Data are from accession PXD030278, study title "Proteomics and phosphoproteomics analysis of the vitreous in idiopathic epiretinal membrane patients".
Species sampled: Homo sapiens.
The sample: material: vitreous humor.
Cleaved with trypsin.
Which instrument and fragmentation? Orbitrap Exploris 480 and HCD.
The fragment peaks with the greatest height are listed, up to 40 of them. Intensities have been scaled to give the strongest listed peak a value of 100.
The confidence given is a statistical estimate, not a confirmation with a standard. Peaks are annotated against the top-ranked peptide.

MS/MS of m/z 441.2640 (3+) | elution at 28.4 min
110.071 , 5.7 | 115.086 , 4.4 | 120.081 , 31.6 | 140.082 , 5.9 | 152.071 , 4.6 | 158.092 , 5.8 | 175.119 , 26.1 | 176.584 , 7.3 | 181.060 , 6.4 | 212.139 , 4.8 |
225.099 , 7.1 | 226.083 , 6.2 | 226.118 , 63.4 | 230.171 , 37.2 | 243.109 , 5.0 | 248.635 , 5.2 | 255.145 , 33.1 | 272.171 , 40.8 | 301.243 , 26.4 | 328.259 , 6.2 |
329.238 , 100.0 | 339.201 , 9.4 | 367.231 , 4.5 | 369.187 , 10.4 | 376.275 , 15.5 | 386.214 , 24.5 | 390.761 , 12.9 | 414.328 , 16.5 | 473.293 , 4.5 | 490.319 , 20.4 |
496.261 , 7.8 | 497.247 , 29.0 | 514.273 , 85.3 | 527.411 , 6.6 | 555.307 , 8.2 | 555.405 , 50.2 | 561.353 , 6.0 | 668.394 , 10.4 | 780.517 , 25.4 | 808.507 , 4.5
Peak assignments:
mz,ion
175.119,y1
272.171,y2
386.214,y3
514.273,y4
329.238,b1
555.405,b3
808.507,b6
158.092,y1-17
255.145,y2-17
369.187,y3-17
496.261,y4-18
497.247,y4-17
301.243,a1
414.328,a2
527.411,a3
780.517,a6
243.109,int QN
230.171,intact tag
Possible sequences:
1. [TMT6plex]-VLLD[Dehydrated]GVQNPR	85%
Modified residues: a TMT 6/10/11-plex tag on the N-terminus and dehydration on D4 | Chemical formula: C56[13C]4H101N16[15N]O16 | Theoretical neutral mass: 1320.7717 Da | Precursor mass error: -1.1 ppm | Intensity explained: 68% | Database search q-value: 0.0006 | Organism: Homo sapiens | Residues whose order the peaks leave open: D4-V6